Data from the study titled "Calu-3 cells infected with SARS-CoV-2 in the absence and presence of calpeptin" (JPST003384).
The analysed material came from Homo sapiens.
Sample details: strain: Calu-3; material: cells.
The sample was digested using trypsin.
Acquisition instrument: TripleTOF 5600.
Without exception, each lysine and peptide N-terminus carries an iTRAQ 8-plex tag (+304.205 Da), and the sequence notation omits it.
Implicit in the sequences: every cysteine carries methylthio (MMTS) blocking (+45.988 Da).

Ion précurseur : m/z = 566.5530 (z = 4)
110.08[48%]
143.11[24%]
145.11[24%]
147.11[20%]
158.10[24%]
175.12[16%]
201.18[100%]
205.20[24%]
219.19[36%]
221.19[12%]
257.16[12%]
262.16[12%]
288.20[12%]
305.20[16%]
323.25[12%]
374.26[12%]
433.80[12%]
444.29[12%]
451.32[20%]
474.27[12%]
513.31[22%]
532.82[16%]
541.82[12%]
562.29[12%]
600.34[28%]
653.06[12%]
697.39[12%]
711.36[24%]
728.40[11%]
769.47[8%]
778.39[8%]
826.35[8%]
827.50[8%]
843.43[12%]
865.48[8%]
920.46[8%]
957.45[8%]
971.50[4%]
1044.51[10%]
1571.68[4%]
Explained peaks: y1 at 175.12, y2 at 288.20, y4 at 513.31, y4 2+ at 257.16, y5 at 600.34, y6 at 728.40, y7 at 843.43, y9 at 1044.51, b4 2+ at 541.82, b7 3+ at 474.27, b4-H2O 2+ at 532.82, p-NH3 4+ at 562.29
Ranking:
* KEESHSNDQSPQIR, probability 0.99
Mods: only the fixed ones; Theoretical neutral mass: 2262.1814 Da; Explained intensity: 25%; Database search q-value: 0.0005; From protein: Echinoderm microtubule-associated protein-like 4 (EML4, Q9HC35); Measured neutral mass: 2262.183 Da